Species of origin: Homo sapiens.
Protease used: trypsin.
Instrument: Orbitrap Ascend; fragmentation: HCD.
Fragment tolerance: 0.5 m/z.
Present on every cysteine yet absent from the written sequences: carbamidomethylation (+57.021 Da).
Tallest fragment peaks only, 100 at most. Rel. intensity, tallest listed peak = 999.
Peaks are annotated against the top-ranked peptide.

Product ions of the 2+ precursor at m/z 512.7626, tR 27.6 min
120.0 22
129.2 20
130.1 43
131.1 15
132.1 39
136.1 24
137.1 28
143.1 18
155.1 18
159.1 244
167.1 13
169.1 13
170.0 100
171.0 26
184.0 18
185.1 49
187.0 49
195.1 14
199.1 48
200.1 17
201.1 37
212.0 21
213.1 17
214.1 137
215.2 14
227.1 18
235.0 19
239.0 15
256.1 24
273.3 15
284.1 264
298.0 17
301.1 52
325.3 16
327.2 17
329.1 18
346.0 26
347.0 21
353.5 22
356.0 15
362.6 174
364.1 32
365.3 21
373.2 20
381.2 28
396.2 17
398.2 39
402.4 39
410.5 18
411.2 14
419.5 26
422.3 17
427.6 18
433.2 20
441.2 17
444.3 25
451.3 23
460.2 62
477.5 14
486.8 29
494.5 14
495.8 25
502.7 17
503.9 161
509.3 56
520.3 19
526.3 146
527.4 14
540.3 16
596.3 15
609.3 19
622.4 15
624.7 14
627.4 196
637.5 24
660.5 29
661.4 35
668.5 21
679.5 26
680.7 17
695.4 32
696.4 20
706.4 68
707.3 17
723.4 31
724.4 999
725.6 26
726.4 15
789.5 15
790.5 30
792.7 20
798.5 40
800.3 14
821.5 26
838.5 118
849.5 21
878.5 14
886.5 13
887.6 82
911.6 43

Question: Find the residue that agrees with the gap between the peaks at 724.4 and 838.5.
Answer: Gap of 114.1 observed, consistent with residue mass 114.0 for asparagine (N).

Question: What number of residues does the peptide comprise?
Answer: 8 residues in total.

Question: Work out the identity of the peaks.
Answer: 185.1 (y1 +R(+10.01)), 526.3 (y4 +QNV), 627.4 (y5 +T), 724.4 (y6 +P), 362.6 (y6++), 838.5 (y7 +N), 301.1 (b2 +WN), 509.3 (y4-NH3), 706.4 (y6-H2O), 821.5 (y7-NH3), 723.4 (b6-H2O), 284.1 (b2-NH3 or y2), 503.9 (parent-H2O++), 527.4 (y4 13C), 707.3 (y6-H2O 13C), 725.6 (y6 13C)

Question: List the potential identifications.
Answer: WNPTQNVR(+10.01) (prob. 99%)

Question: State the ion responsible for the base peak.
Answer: You are looking at y6 at m/z 724.4, which corresponds to the last 6 residues (PTQNVR), charge 1+.